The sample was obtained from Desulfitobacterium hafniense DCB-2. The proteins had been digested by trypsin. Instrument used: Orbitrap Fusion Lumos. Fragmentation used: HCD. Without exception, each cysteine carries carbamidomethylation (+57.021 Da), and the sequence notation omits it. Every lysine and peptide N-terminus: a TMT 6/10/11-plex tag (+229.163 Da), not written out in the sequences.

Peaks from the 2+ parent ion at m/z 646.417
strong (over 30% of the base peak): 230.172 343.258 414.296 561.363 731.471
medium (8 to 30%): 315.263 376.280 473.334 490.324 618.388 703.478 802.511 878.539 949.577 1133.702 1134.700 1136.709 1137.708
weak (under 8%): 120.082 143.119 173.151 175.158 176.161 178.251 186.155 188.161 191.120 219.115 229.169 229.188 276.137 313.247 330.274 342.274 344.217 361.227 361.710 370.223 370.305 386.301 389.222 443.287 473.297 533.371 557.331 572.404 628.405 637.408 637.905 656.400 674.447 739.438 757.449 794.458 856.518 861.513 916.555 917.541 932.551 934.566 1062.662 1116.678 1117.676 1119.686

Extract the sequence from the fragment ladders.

The neutral mass of the precursor (m/z 646.417, 2+) is 1290.819 Da.

We read the y series from the C-terminus, starting from water plus a proton (19.018):
y1 376.280: +357.262 = K(+229.16)
y2 490.324: +114.044 = N
y4 674.447: +184.123 = maybe A + L/I; order not shown
y6 878.539: +204.092 = maybe F + G; order not shown
y7 949.577: +71.038 = A
From the last y ion to the whole peptide (MH+): 342.25 = L/I with the terminal +229.16

b fragments, read from the N-terminus, starting with one proton (1.007):
b1 343.258: +342.251 = L/I with the terminal +229.16
b2 414.296: +71.038 = A
b3 561.363: +147.067 = F
b4 618.388: +57.025 = G
b5 731.471: +113.083 = L/I
b6 802.511: +71.040 = A
b7 916.555: +114.044 = N
Last b -> MH+ - H2O (whole peptide): 357.26 = K(+229.16)

Spectrum assigned to IAFGIANK (calc. 1290.807 Da). Telling L from I takes more than these masses.

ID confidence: very strong, 99%
Annotated peaks: imm F (120.08), internal-AF-CO (191.12), internal-AF (219.12), cleaved tag (230.17), internal-AFG (276.14), a1 (315.26), b1 (343.26), y1 (376.28), a2 (386.30), internal-AFGI (389.22), b2 (414.30), y2-NH3 (473.30), y2 (490.32), a3 (533.37), b3 (561.36), b4 (618.39), prec-H2O(2+) (637.41), prec-NH3(2+) (637.91), y4 (674.45), a5 (703.48), b5 (731.47), b6 (802.51), y6-NH3 (861.51), y6 (878.54), b7 (916.56), y7-NH3 (932.55), y7 (949.58)